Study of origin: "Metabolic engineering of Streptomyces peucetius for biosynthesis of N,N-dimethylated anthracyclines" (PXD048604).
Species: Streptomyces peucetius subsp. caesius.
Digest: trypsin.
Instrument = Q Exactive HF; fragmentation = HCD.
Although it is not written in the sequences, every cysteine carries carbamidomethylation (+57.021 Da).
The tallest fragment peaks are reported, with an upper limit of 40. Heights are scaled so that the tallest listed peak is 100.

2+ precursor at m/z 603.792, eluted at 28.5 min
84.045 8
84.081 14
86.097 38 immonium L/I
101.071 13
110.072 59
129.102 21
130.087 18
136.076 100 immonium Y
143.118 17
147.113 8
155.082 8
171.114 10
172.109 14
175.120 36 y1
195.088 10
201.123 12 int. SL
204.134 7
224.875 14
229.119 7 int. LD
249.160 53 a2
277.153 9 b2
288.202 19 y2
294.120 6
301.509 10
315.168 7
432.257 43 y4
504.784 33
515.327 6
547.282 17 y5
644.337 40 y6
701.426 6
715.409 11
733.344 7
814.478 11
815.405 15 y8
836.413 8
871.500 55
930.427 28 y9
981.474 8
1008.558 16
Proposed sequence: YLDGNPN(+0.98)GSLR
How sure: very high
Alternatives: -
Mods: deamidation on N7
Explained intensity: 51%
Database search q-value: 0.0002
Source protein: Phosphoribosylformylglycinamidine synthase subunit PurQ (purQ, A0ABY6I7X8)
Protein positions: 168-178
Organism: Streptomyces peucetius
Neutral mass: 1205.569 Da
Residues the ladder does not order: Y1-L2, G4-N5, G8-S9